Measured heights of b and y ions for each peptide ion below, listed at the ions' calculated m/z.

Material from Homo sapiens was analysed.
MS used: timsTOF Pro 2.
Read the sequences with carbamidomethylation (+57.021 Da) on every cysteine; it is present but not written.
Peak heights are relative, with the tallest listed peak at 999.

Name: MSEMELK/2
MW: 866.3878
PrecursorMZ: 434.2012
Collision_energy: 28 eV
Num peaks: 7
260.197 791 y2
348.122 296 b3
389.239 424 y3
479.163 264 b4
520.280 503 y4
649.323 599 y5
736.355 999 y6

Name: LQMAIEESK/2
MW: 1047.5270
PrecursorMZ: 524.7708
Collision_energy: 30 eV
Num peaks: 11
234.145 926 y2
242.150 695 b2
363.187 950 y3
373.190 158 b3
444.228 670 b4
492.230 816 y4
557.312 353 b5
605.314 999 y5
676.351 414 y6
807.392 889 y7
935.450 305 y8

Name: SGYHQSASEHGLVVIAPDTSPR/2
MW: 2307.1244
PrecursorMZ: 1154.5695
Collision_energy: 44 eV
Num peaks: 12
460.251 523 y4
660.274 595 b6
672.331 999 y6
731.311 476 b7
743.368 571 y7
818.343 690 b8
856.452 738 y8
947.385 238 b9
955.521 904 y9
1054.589 262 y10
1084.444 262 b10
1254.550 262 b12

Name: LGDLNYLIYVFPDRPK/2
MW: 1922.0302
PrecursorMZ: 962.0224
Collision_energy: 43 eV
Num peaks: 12
244.166 536 y2
286.140 426 b3
399.224 585 b4
513.267 670 b5
612.346 670 y5
676.330 500 b6
759.415 999 y6
789.414 536 b7
858.483 122 y7
902.498 280 b8
1021.547 305 y8
1134.631 536 y9

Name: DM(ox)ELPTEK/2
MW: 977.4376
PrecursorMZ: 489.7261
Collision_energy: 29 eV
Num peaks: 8
263.070 76 b2
276.155 149 y2
377.203 116 y3
392.112 222 b3
474.256 999 y4
587.340 146 y5
716.383 312 y6
863.418 110 y7

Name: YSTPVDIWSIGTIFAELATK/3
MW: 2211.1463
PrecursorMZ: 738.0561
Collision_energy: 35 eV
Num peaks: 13
248.160 405 y2
319.198 492 y3
352.150 362 b3
432.282 203 y4
497.284 739 y9^2
561.324 478 y5
632.361 565 y6
663.298 159 b6
775.435 652 y14^2
776.383 333 b7
779.430 999 y7
962.462 304 b8
993.562 420 y9